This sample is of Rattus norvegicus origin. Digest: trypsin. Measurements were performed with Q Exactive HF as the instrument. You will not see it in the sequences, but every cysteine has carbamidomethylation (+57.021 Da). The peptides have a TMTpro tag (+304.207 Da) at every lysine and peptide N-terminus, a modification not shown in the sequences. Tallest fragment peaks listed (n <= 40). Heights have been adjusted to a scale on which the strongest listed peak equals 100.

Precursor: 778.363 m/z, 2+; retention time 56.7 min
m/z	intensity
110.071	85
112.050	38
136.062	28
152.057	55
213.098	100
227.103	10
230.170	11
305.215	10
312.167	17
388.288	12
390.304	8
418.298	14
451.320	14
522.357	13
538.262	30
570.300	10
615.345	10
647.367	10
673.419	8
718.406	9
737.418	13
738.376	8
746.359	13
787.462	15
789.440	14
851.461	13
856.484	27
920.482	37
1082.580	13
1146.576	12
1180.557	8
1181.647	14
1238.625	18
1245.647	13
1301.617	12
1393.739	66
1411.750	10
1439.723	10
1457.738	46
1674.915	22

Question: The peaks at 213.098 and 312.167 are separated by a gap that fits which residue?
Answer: Observed difference: 99.069. Matching residue: valine (V). Residue mass: 99.068.

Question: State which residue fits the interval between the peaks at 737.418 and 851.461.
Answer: The step is 114.043; asparagine (N) has residue mass 114.043 and matches it.

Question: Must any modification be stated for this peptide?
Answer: Yes, specifically oxidation on M2 and phosphorylation on S6.

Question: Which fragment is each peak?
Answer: 110.071 -> immonium H | 213.098 -> y2 | 305.215 -> tag ion | 312.167 -> y3 | 390.304 -> a1 | 418.298 -> b1 | 538.262 -> y5 | 673.419 -> b4-CH4SO | 737.418 -> b4 | 746.359 -> precursor-CH4SO++ | 787.462 -> b5-CH4SO | 851.461 -> b5 | 920.482 -> b6-H3PO4 | 1146.576 -> b8-H3PO4 | 1180.557 -> b8-CH4SO | 1245.647 -> b9-H3PO4

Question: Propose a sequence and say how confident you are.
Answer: LM[Oxidation]TANS[Phospho]PEVHG
Confidence: 99%